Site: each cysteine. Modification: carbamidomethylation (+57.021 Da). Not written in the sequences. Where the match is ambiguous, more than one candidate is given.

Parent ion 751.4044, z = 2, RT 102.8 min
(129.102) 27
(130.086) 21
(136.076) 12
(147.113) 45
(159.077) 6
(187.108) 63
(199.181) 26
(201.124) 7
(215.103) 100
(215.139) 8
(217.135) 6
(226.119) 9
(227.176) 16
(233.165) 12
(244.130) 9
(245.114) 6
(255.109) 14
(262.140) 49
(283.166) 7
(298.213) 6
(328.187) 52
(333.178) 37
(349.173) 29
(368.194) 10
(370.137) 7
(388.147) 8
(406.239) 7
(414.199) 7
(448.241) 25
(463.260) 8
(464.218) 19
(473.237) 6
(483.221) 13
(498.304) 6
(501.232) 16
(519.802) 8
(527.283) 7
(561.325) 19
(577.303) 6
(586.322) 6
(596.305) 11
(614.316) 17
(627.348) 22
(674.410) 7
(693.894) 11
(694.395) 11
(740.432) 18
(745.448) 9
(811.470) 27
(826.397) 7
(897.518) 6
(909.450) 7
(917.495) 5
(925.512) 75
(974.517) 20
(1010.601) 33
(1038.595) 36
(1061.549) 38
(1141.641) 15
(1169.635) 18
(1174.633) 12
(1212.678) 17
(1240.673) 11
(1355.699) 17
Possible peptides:
1) DRLIELANLMADK (99%)
Backbone bonds with an ion: 10 of 12
Taxon: Fusobacterium nucleatum
Precursor neutral mass: 1500.794 Da
Order not fixed by the main ion series: R2-I4
Annotated peaks: y1-H2O 129.10; y1-NH3 130.09; y1 147.11; LI-CO internal 199.18; LI internal 227.18; y2-H2O 244.13; y2-NH3 245.11; b2-NH3 255.11; y2 262.14; y3 333.18; b3-NH3 368.19; b7++ 406.24; b8++ 463.26; y4 464.22; b4 498.30; b9++ 519.80; y5 577.30; b5 627.35; y12++ 693.89; y12++ 13C 694.40; b6 740.43; b7 811.47; a8 897.52; b8 925.51; a9 1010.60; b9 1038.60; a10 1141.64; b10 1169.64; y11-H2O 1212.68; b11 1240.67; b12 1355.70

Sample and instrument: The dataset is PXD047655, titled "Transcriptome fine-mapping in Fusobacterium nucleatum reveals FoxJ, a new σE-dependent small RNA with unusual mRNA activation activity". The biological material was derived from Fusobacterium nucleatum subsp. nucleatum ATCC 23726. Experimental condition: strain: ATCC 23726; material: cells; genome: NZ_CP028109.1. Proteolytic enzyme: trypsin. The measurements used Orbitrap Fusion as the mass spectrometer and HCD for fragmentation.